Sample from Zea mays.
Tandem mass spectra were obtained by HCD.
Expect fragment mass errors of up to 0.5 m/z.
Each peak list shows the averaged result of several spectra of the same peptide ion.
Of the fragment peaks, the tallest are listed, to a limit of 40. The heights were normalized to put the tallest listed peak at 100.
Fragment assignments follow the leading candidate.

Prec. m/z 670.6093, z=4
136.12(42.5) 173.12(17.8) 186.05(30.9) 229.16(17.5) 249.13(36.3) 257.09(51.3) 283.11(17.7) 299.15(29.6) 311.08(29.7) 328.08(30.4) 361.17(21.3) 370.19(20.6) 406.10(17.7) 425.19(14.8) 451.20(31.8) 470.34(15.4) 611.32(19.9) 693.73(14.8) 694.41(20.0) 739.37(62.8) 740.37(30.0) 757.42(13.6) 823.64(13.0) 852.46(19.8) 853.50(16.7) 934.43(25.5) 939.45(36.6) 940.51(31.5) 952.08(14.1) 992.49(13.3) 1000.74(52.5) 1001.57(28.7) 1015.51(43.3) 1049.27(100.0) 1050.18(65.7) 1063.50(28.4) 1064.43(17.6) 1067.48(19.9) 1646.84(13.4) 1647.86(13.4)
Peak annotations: 361.17 y(2) +WR, 611.32 y(4) +HI, 739.37 y(6) +GA, 370.19 y(6) 2+, 852.46 y(7) +L, 939.45 y(8) +S, 1067.48 y(9) +Q, 1646.84 y(14), 952.08 y(17) 2+ +GAK, 1000.74 y(18) 2+ +P, 1049.27 y(19) 2+ +P, 328.08 b(4), 311.08 b(4)-NH3, 1015.51 b(12)-H2O, 186.05 a(3), 470.34 y(8) 2+ or b(6), 740.37 y(6) 13C, 1647.86 y(14) 13C
Shortlist:
1. AAANAALPPGAKPFSTFQSLGAHIWR (prob. 0.90)
Modifications: none; Molecular formula: C124H187N35O32; Bonds covered: 11 of 25; Order not fixed by the main ion series: A1-N4, A5-L7, G10-K12, P13-F17, G21-A22, H23-I24, W25-R26